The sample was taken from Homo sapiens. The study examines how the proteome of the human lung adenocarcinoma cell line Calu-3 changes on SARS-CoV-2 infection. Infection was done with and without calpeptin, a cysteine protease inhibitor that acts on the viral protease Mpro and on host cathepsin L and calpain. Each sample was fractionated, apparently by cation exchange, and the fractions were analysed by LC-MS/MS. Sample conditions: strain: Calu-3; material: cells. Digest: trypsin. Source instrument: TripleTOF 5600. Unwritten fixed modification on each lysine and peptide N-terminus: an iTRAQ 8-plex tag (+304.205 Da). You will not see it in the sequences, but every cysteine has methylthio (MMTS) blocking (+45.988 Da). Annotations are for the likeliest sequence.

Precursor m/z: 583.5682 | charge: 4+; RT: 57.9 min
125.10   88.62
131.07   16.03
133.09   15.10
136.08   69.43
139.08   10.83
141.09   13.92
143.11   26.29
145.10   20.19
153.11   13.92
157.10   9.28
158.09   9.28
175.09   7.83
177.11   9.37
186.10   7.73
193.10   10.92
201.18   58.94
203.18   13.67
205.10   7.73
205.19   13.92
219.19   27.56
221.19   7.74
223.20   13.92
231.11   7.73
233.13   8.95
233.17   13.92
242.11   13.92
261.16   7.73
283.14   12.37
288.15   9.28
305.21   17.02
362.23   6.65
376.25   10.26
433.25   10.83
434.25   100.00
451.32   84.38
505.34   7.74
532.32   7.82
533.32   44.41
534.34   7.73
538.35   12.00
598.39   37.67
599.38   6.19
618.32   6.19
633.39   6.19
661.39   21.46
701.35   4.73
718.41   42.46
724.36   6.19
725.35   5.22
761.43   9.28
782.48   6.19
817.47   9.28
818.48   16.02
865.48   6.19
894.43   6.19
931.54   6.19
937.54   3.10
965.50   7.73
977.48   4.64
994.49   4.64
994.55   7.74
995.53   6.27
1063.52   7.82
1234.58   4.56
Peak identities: 434.25: b1, 451.32: y1, 136.08: immonium Y, 533.32: b2, 718.41: b4, 598.39: y2, 661.39: b3, 818.48: y4, 1063.52: b7-H2O, 505.34: a2, 205.10: int(GF), 633.39: a3, 865.48: b5, 931.54: y5, 977.48: b6-NH3
Rank 1: EVQGFESATFLGYFK, 99%
Mods: only the fixed ones
Precursor error: +1.2 ppm
Share of listed intensity explained: 42%
Backbone bonds with an ion: 9 of 14
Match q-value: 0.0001
Neutral mass: 2330.244 Da
Order not shown by the fragments: E6-F10, G12-Y13